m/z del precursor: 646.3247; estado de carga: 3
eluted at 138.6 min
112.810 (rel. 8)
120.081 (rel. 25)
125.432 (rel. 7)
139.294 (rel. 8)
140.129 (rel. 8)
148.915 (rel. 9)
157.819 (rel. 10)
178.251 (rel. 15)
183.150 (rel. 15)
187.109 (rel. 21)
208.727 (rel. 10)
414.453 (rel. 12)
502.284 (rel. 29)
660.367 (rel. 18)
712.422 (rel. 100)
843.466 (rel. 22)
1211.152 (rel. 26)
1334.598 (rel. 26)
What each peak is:
m/z 502.284: y4
m/z 712.422: y6 +PI
m/z 843.466: y7 +M
m/z 187.109: a2
m/z 120.081: imm F
Rank 1: DVFELFDVEMPIVMPR
P(correct): 0.60
Measured neutral mass: 1935.952 Da

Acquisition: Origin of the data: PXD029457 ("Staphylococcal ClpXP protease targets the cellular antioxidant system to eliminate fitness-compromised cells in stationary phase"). The material is from Staphylococcus aureus. Enzymatic digestion was performed using trypsin. Spectra from Orbitrap Fusion Lumos.